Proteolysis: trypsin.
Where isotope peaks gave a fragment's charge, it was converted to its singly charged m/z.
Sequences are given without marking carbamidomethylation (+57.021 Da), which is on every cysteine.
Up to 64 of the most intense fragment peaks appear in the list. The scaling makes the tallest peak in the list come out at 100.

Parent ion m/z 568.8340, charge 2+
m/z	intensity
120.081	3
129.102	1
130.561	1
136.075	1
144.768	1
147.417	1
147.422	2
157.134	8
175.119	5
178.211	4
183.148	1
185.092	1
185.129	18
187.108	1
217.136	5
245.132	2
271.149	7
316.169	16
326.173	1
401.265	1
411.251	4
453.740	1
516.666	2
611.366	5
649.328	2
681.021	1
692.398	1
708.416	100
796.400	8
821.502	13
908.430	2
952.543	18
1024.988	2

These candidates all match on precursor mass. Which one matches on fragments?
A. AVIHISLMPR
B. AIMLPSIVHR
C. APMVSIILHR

The answer is AIMLPSIVHR, option B. Match counts for b and y ions: 1 for A, 8 for B and 1 for C.

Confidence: firm
Assigned peaks: 175.119 is y1; 411.251 is y3; 611.366 is y5; 708.416 is y6; 821.502 is y7; 952.543 is y8; 185.129 is b2; 316.169 is b3; 157.134 is a2; 185.092 is int PS; 217.136 is int IM-CO; 245.132 is int IM